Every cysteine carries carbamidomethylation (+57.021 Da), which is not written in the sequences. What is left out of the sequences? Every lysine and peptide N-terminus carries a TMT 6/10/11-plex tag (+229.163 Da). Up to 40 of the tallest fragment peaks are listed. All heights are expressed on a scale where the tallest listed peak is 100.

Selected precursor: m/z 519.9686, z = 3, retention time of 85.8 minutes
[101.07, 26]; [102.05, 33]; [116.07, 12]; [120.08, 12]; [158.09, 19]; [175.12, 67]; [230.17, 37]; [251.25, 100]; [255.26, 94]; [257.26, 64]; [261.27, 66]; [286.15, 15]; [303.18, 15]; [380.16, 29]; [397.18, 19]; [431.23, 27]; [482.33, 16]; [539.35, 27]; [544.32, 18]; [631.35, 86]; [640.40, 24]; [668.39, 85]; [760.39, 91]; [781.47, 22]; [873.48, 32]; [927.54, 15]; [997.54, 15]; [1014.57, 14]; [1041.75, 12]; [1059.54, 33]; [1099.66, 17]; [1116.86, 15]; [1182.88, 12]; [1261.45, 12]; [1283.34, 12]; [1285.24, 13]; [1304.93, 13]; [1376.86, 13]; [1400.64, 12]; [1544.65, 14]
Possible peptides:
#1 LRGEIESLQQR	99%
Modifications: only the fixed ones; Calculated mass: 1556.8837 Da; Intensity explained: 55%; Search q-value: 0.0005; Source protein: Golgin subfamily B member 1 (MGAL_10B045670, A0A8B6HSS0); Stretches of unproven order: L1-R2, G3-E4
Peaks accounted for:
ion	m/z
y(1)	175.12
y(2)	303.18
y(3)	431.23
y(4)	544.32
y(5)	631.35
y(6)	760.39
y(7)	873.48
y(9)	1059.54
b(6)	927.54
b(7)	1014.57
y(1)-NH3	158.09
y(2)-NH3	286.15
b(2)-NH3	482.33
b(3)-NH3	539.35
b(4)-NH3	668.39
b(5)-NH3	781.47
b(7)-NH3	997.54
immonium Q	101.07
immonium E	102.05
whole tag	230.17

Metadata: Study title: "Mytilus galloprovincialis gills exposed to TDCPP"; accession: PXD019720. Sample source (organism): Mytilus galloprovincialis. The sample: run type: fraction series; material: gills; mixed conditions: control, solvent control (acetone) and TDCPP 10 µg/L at 7 and 28 days; extract: high pH reversed-phase peptide fraction; fraction: fraction 4. The peptides come from proteins digested with trypsin. MS instrument: LTQ Orbitrap Elite.